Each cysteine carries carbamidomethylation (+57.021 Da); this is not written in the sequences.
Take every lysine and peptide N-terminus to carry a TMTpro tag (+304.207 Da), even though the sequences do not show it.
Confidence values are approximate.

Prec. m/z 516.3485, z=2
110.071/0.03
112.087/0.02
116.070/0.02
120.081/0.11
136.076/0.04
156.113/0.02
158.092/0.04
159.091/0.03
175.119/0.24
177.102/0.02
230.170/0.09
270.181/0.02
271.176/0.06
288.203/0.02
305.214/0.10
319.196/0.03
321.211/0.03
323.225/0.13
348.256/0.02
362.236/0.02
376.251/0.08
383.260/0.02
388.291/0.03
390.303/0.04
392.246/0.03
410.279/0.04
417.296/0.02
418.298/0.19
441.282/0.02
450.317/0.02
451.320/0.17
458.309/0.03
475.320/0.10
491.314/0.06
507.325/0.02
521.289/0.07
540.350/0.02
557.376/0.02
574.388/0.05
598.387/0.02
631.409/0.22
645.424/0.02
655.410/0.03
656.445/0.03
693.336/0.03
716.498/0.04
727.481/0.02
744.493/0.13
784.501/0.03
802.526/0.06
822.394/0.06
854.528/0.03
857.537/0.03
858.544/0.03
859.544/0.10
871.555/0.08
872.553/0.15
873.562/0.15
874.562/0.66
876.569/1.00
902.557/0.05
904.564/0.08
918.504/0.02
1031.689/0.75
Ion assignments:
m/z 1031.69: precursor
m/z 175.12: y1
m/z 631.41: b4
m/z 744.49: b5
m/z 475.32: b2
m/z 305.21: cleaved tag
m/z 376.25: b1
m/z 271.18: y2-NH3
m/z 574.39: b3
m/z 716.50: a5
m/z 158.09: y1-NH3
m/z 656.45: y6
m/z 458.31: y4
m/z 540.35: y5-NH3
m/z 557.38: y5
m/z 288.20: y2
m/z 441.28: y4-NH3
m/z 112.09: Imm-R-NH3
m/z 348.26: a1
Top candidate: AVVGLLR
Confidence: almost certain, 99%
Formula: C41[13C]7H87N11[15N]2O11
Calculated mass: 1030.6824 Da
Precursor error: +0.1 ppm
Backbone bonds with an ion: 6 of 6
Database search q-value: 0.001
Protein match: Golgi-specific brefeldin A-resistance guanine nucleotide exchange factor 1 (Gbf1, Q6DFZ1)
Position in protein: 1199-1205
Taxon: Mus musculus

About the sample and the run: The sample was sourced from Mus musculus. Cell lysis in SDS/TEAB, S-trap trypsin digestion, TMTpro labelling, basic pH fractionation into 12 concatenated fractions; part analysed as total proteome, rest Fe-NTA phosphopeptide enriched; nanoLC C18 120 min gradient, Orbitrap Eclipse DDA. The sample: material: chondrocytes; extract: total protein (unenriched); fraction: 04. The proteins were cleaved with trypsin.